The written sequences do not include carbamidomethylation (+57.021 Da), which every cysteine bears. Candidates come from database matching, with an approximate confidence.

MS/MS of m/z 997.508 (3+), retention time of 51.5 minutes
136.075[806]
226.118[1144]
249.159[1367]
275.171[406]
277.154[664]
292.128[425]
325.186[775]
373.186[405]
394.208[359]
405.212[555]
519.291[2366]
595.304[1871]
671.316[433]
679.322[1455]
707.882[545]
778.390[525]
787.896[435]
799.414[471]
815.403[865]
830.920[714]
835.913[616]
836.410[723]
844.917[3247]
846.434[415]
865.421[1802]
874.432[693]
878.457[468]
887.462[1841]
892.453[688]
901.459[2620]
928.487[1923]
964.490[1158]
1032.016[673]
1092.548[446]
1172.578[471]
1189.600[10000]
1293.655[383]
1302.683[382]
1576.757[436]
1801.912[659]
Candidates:
1. IYQTATHLPK[+162.0528]VCNIPQVSVCPFQK (80%)
Fragment ions: 1189.600 = y(10), 844.917 = b(13)(2+), 901.459 = b(14)(2+), 519.291 = y(4), 928.487 = b(8), 595.304 = y(10)(2+), 865.421 = y(7), 679.322 = y(5), 249.159 = a(2), 964.490 = y(8), 226.118 = int(PQ), 815.403 = b(7), 136.075 = Imm-Y, 325.186 = int(NIP), 836.410 = b(13)-NH3(2+), 874.432 = int(PK[+162.0528]VCNI), 892.453 = b(14)-H2O(2+), 1032.016 = y(16)(2+), 277.154 = b(2), 1801.912 = b(14), 835.913 = b(13)-H2O(2+), 405.212 = b(3), 707.882 = b(11)(2+), 778.390 = y(6), 1172.578 = y(10)-NH3, 1092.548 = y(9), 1576.757 = y(13), 787.896 = b(12)(2+), 671.316 = int(PQVSVC), 292.128 = int(YQ), 275.171 = y(2), 373.186 = int(PFQ), 1293.655 = y(21)(2+), 1302.683 = y(11)

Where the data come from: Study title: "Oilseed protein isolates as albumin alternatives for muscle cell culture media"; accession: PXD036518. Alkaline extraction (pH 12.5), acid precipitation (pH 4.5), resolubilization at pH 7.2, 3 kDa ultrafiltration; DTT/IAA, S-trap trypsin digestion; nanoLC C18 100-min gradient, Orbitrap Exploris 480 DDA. Experimental condition: organism: Brassica napus; material: rapeseed protein isolate; extract: alkaline extraction, acid precipitation, soluble at pH 7.2, ultrafiltration 3 kDa. Digestion protease: trypsin. Acquired on Orbitrap Exploris 480 with HCD.